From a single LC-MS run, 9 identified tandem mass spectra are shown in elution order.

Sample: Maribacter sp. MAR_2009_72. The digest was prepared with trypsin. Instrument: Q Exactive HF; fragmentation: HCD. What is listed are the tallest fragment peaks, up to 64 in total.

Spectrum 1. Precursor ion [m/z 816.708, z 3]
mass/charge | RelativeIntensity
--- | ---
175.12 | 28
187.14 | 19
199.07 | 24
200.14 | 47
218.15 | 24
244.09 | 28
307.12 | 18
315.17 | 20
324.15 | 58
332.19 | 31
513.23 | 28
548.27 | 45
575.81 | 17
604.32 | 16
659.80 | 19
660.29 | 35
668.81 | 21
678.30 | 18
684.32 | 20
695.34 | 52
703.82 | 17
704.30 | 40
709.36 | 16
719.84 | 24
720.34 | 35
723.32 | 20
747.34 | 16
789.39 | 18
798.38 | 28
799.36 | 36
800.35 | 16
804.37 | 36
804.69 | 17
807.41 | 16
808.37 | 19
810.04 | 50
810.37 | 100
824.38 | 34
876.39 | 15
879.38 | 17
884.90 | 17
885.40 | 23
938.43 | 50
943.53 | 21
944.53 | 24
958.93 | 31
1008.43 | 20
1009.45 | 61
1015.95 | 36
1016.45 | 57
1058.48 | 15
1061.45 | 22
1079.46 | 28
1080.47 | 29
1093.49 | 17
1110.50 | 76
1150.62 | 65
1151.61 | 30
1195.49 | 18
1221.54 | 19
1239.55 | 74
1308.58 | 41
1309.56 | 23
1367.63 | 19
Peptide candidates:
#1 ESAKDFSNEAKETANEFSENAK as its M+2 isotope	99%
Peak labels: 810.37: prec-NH3+++, 1110.50: y10, 1239.55: y11, 1009.45: y9, 1016.45: y18++ 13C, 695.34: y6, 810.04: prec-H2O+++, 938.43: y8, 200.14: y2-H2O, 548.27: y5, 1015.95: y18++, 720.34: y13++ 13C, 660.29: b6-H2O, 824.38: y7, 332.19: y3, 1080.47: b10 13C, 513.23: b5-H2O, 244.09: internal-NE, 1079.46: b10, 218.15: y2, 719.84: y13++, 199.07: b2-H2O, 1061.45: b10-H2O, 668.81: b12++, 1008.43: b9, 315.17: y3-NH3, 684.32: y12++, 1221.54: y11-H2O, 659.80: b12-H2O++, 1367.63: y12, 678.30: b6, 879.38: b8, 1093.49: y10-NH3, 884.90: y16++, 747.34: b7-H2O, 876.39: b16++

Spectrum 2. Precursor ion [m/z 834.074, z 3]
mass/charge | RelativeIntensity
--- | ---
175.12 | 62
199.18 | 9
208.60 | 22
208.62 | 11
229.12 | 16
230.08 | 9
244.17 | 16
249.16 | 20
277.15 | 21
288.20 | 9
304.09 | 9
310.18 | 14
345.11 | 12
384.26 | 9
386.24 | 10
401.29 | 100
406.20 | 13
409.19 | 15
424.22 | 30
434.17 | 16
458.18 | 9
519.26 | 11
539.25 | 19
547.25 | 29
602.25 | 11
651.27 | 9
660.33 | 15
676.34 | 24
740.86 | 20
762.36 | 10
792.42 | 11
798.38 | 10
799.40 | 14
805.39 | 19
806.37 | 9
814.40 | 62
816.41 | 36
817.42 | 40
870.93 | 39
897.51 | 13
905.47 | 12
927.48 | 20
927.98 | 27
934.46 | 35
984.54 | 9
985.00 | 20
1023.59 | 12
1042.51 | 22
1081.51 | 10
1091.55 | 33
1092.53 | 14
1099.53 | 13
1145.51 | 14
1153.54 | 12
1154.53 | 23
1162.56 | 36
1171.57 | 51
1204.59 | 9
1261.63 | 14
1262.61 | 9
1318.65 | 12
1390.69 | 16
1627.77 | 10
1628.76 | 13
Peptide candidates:
#1 GVGSNDDLIFENRFPAGAVDNYK as its M+2 isotope	99%
Peak labels: 814.40: y14++, 1171.57: y21++, 870.93: y15++, 1162.56: y21-H2O++, 934.46: y9, 424.22: y3, 927.98: y16++ 13C, 676.34: y12++, 1042.51: y18++, 740.86: y13++, 927.48: y16++, 985.00: y17++, 539.25: y4, 805.39: y14-H2O++, 310.18: y2, 1099.53: y19++, 345.11: internal-NDD, 762.36: y20+++, 1627.77: y14

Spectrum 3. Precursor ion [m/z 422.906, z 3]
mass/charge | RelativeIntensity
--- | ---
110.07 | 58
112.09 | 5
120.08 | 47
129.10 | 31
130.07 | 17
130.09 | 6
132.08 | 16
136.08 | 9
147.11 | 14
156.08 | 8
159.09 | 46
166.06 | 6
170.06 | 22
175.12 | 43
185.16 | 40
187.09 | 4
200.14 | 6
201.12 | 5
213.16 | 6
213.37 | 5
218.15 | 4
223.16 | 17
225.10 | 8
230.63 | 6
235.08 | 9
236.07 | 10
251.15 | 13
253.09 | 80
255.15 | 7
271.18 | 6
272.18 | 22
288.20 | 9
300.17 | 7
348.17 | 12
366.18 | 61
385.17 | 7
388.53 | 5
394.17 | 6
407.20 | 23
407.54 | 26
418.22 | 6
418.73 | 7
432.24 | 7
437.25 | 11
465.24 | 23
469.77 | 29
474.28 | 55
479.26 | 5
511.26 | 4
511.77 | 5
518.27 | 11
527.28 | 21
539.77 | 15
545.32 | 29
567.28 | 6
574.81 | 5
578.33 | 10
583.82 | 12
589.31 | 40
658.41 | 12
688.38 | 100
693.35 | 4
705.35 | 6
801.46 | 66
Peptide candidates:
#1 VIDHIVDWLR as its M+1 isotope	99%
Peak labels: 688.38: y5, 253.09: internal-DH, 801.46: y6, 366.18: internal-IDH, 110.07: imm. H, 474.28: y3, 159.09: imm. W, 175.12: y1, 589.31: y4, 185.16: a2, 469.77: y7++, 465.24: b4, 272.18: internal-WL-CO, 527.28: y8++, 223.16: internal-HI-CO, 251.15: internal-HI, 583.82: y9++, 518.27: y8-H2O++, 437.25: a4, 578.33: b5, 288.20: y2, 225.10: internal-DH-CO, 300.17: internal-WL, 213.16: b2, 271.18: y2-NH3, 574.81: y9-H2O++, 112.09: imm. R-NH3, 479.26: internal-IDHI

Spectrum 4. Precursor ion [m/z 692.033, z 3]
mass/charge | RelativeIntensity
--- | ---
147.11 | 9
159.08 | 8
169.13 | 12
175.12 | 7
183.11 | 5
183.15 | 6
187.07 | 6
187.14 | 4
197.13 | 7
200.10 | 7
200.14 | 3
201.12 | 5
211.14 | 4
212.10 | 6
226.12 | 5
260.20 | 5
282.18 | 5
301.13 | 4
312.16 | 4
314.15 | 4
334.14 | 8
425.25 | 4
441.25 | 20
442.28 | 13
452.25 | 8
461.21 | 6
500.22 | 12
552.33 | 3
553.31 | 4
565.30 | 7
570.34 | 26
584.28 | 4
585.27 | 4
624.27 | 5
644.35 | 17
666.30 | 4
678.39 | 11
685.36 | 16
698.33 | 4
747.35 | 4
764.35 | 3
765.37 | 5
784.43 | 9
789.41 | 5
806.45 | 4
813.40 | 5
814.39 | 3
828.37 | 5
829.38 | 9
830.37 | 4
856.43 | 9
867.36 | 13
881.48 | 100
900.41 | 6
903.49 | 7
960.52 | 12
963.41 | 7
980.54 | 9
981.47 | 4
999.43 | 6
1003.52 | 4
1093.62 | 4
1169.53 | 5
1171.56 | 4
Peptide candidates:
#1 AQNFYAGDIIVPVDQPGIR as its M+1 isotope	99%
Peak labels: 881.48: y8, 570.34: y5, 441.25: y8++, 685.36: y6, 867.36: b8, 442.28: y4, 169.13: internal-VP-CO, 784.43: y7, 197.13: internal-VP, 963.41: b9-NH3, 175.12: y1, 200.10: b2, 461.21: b4, 226.12: internal-QP, 624.27: b5, 425.25: y4-NH3, 312.16: internal-PVD, 314.15: b3, 553.31: y5-NH3

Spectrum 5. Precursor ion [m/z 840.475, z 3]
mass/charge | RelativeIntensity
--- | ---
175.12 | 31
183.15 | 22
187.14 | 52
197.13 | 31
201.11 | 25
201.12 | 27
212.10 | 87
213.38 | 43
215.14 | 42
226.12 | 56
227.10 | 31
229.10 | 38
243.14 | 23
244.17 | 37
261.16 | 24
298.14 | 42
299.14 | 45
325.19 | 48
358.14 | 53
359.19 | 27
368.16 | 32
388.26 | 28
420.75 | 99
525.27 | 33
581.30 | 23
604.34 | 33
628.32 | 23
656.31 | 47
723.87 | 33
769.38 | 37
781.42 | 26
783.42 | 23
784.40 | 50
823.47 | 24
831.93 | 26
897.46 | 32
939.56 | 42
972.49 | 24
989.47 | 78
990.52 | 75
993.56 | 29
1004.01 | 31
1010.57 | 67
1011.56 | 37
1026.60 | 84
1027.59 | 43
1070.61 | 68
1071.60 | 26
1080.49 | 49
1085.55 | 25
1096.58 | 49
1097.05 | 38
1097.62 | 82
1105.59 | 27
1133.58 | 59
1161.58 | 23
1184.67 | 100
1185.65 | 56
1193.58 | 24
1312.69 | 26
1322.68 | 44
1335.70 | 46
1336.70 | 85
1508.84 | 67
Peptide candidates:
#1 MPEANIIKLPNISASVPQLNGAIK as its M+1 isotope	90%
Peak labels: 1184.67: y12, 420.75: y8++, 1026.60: y10, 1097.62: y11, 1508.84: y15, 1010.57: b9, 1185.65: y23-NH3++, 358.14: b3, 325.19: internal-LPN, 656.31: b6, 939.56: y9, 298.14: internal-PEA, 229.10: b2, 769.38: b7, 525.27: internal-PEANI, 993.56: b9-NH3, 388.26: y4, 781.42: b15-H2O++, 201.11: a2, 823.47: y8-NH3, 581.30: internal-PQLNGA, 243.14: y5-NH3++

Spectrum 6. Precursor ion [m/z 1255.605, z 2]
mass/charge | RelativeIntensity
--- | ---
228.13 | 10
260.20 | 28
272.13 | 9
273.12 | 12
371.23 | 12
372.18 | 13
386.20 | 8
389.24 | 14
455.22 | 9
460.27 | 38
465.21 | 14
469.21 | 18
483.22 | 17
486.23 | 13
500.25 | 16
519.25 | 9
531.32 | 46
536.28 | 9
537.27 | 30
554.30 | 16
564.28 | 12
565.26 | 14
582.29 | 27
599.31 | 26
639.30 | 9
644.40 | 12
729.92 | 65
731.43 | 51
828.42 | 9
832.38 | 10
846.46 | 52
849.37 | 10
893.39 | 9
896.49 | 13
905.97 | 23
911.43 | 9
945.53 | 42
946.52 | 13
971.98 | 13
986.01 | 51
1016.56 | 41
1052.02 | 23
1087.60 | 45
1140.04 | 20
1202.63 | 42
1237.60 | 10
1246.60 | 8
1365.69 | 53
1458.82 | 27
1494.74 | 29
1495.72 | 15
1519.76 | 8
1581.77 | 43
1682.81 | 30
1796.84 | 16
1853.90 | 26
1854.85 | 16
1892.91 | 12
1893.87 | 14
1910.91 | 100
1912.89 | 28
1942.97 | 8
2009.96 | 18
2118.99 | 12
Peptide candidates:
#1 LNGTNVGGNTSEYDAAVDSLAAEIK as its M+1 isotope	99%
Peak labels: 1910.91: y19, 1365.69: y13, 846.46: y8, 731.43: y7, 531.32: y5, 1087.60: y11, 1581.77: y15, 1202.63: y12, 945.53: y9, 1016.56: y10, 460.27: y4, 1682.81: y16, 1494.74: y14, 260.20: y2, 582.29: b6-NH3, 1853.90: y18, 599.31: b6, 2009.96: y20, 483.22: b5-NH3, 1796.84: y17, 500.25: b5, 389.24: y3, 1893.87: y19-NH3, 1892.91: y19-H2O, 371.23: y3-H2O, 273.12: internal-NGT, 644.40: y6, 228.13: b2, 639.30: b7-NH3, 911.43: b10-NH3, 1246.60: prec-NH3++, 386.20: b4

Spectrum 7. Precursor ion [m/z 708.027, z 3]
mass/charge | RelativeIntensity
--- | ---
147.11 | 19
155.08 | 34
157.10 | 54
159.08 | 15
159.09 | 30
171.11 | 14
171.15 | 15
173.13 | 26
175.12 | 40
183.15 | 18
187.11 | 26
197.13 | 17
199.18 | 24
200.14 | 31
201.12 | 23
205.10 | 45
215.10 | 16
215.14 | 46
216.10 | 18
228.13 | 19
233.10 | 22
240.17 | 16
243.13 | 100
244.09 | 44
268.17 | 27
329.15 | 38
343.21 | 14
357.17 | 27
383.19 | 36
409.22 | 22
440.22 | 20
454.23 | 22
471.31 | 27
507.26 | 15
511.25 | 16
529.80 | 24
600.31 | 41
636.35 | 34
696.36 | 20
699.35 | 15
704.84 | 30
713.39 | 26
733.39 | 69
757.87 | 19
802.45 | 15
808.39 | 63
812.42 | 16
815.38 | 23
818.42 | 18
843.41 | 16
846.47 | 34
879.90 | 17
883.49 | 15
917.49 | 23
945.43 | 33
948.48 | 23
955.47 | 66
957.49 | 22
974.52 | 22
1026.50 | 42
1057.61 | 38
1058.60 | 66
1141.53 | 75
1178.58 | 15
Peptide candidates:
#1 NEITALAPGIDAFGDNIAYR as its M+1 isotope	99%
Peak labels: 1141.53: y10, 955.47: y8, 808.39: y7, 244.09: b2, 1026.50: y9, 175.12: y1, 383.19: internal-PGID, 636.35: y5, 704.84: y13++, 357.17: b3, 268.17: internal-PGI, 713.39: b7, 454.23: internal-PGIDA, 409.22: y3, 696.36: b7-NH3, 440.22: b4-H2O, 216.10: a2, 511.25: b5-H2O

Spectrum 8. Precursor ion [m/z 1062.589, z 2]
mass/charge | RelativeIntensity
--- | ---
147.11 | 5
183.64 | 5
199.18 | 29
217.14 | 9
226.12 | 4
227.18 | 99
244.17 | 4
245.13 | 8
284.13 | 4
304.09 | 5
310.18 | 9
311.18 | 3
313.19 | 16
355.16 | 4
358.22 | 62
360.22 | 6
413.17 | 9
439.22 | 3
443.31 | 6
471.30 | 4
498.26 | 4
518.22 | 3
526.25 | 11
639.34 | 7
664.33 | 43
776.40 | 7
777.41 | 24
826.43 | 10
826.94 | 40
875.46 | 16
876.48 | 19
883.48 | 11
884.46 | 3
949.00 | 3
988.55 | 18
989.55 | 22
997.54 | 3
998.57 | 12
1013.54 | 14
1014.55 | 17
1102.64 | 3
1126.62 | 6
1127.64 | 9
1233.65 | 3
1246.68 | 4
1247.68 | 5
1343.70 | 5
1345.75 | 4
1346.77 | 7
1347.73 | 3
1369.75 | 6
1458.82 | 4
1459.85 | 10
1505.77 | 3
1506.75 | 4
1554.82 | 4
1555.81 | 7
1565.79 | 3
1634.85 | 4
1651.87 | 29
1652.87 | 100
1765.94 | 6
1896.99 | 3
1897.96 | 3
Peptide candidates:
#1 LIMLPGEEIIHVLPQEYK as its M+2 isotope	99%
Peak labels: 1652.87: y14 13C, 227.18: b2, 358.22: b3, 664.33: y5, 826.94: y14++ 13C, 1651.87: y14, 199.18: a2, 777.41: y6, 876.48: y7, 988.55: b17++, 1014.55: y8 13C, 1013.54: y8, 526.25: internal-PGEEI, 883.48: b8, 826.43: y14++, 413.17: internal-PGEE, 217.14: internal-IM-CO, 310.18: y2, 245.13: internal-IM, 1555.81: y13 13C, 639.34: internal-PGEEII, 1126.62: y9, 443.31: a4, 1247.68: b11 13C, 147.11: y1, 355.16: internal-PQE, 226.12: internal-PQ, 1634.85: y14-NH3, 284.13: internal-PGE, 1554.82: y13, 1458.82: b13, 471.30: b4, 1345.75: b12, 1246.68: b11, 518.22: internal-PQEY, 439.22: y3

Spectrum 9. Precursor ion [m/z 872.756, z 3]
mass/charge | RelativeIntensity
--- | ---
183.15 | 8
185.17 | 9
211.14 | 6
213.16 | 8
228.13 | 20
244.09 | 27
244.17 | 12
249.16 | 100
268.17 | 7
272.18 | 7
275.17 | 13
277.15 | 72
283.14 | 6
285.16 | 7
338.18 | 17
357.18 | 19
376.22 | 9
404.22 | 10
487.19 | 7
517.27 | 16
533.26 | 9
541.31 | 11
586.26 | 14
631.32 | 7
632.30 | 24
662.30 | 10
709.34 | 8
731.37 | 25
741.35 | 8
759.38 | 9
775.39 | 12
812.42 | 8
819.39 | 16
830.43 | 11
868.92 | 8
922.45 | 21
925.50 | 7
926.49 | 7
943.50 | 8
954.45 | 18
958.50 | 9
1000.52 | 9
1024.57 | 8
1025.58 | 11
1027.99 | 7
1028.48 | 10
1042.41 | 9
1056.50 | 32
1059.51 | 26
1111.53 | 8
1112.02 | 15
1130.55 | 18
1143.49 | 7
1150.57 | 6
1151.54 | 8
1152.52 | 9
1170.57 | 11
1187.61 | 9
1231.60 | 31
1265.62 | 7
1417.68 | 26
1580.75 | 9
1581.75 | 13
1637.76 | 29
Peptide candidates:
#1 YIVQGFGNVGYWTAHFLEEEGAK as its M+1 isotope	95%
Peak labels: 249.16: a2, 277.15: b2, 1056.50: y19++, 1231.60: y11, 1637.76: y14, 1059.51: y9, 1417.68: y12, 922.45: y8, 228.13: internal-VQ, 954.45: y17++, 1130.55: y10, 819.39: y14++, 1112.02: y20-NH3++, 1581.75: y13 13C, 275.17: y3, 775.39: y7, 404.22: y4, 1028.48: y18++ 13C, 662.30: y6, 1580.75: y13, 533.26: y5, 376.22: b3, 185.17: internal-IV-CO, 213.16: internal-IV, 868.92: y15++, 1111.53: y20-H2O++, 709.34: y12++, 285.16: internal-VQG, 1027.99: y18++